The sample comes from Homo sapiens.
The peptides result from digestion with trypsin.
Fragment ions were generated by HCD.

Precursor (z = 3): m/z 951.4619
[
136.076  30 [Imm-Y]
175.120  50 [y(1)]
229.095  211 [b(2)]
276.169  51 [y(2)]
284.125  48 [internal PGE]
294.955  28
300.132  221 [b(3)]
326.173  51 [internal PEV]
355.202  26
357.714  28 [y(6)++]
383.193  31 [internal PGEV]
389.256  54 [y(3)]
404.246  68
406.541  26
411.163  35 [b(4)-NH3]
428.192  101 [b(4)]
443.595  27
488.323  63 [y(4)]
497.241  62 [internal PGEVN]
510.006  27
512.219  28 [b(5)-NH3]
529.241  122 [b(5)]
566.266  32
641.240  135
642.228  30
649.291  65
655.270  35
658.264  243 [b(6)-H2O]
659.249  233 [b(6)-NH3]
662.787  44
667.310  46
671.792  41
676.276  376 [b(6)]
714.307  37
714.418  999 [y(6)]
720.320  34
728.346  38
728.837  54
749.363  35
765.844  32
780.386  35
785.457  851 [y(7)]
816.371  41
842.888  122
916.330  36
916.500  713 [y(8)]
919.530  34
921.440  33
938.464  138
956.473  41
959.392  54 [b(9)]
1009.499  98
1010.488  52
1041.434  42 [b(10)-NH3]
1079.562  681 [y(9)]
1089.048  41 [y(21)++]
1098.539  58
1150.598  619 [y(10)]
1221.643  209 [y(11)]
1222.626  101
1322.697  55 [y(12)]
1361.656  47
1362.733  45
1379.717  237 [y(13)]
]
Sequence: NNAQTM[+15.9949]PGEVNSTLGTAAYMAPEVITR - secure, 99%
Chemical formula: C119H194N34O43S2
Mass error: +5.5 ppm
Precursor neutral mass: 2851.364 Da